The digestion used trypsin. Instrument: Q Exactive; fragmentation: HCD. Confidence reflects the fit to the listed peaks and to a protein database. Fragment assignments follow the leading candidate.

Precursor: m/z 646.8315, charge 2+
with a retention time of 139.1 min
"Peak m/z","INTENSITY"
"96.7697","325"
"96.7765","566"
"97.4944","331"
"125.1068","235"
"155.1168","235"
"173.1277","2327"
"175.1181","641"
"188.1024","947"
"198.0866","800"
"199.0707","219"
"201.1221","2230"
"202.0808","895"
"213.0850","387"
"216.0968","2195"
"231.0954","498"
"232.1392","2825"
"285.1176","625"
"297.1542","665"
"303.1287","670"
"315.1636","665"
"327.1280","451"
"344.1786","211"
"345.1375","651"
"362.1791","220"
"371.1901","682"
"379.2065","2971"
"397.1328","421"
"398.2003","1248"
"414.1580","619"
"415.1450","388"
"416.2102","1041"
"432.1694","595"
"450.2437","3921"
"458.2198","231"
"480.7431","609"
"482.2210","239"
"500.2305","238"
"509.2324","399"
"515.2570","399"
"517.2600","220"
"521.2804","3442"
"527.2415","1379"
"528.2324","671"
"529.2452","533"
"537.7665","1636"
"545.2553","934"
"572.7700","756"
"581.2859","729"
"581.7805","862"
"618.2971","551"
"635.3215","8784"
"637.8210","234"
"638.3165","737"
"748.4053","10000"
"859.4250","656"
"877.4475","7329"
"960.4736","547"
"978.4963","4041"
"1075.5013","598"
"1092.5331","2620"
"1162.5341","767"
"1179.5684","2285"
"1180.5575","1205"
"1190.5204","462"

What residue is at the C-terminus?
Arginine (R).

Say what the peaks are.
175.1181 -> y1; 232.1392 -> y2; 379.2065 -> y3; 450.2437 -> y4; 521.2804 -> y5; 635.3215 -> y6; 748.4053 -> y7; 877.4475 -> y8; 978.4963 -> y9; 1092.5331 -> y10; 1179.5684 -> y11; 201.1221 -> b2; 315.1636 -> b3; 416.2102 -> b4; 545.2553 -> b5; 362.1791 -> y3-17; 618.2971 -> y6-17; 480.7431 -> y9-18^2; 1075.5013 -> y10-17; 537.7665 -> y10-18^2; 1162.5341 -> y11-17; 581.2859 -> y11-18^2; 581.7805 -> y11-17^2; 297.1542 -> b3-18; 398.2003 -> b4-18; 527.2415 -> b5-18; 528.2324 -> b5-17; 173.1277 -> a2; 517.2600 -> a5; 637.8210 -> precursor-18^2; 638.3165 -> precursor-17^2; 188.1024 -> internal NT-28; 198.0866 -> internal NT-18; 202.0808 -> internal SN; 213.0850 -> internal TE-18; 216.0968 -> internal NT; 231.0954 -> internal TE; 285.1176 -> internal SNT-18; 303.1287 -> internal SNT; 327.1280 -> internal NTE-18; 344.1786 -> internal TEL; 345.1375 -> internal NTE; 432.1694 -> internal SNTE; 458.2198 -> internal NTEL

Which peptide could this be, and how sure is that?
LSNTELNAAFGR
Probability correct: 0.99

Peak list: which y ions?
y1, y2, y3, y4, y5, y6, y7, y8, y9, y10 and y11.

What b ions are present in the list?
b2, b3, b4 and b5.

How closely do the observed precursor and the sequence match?
That is an error of -2.8 ppm, since the calculated m/z is 646.8333.

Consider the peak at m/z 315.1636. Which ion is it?
Peak at m/z 315.1636, assigned b3: the first 3 residues (LSN), charge 1+.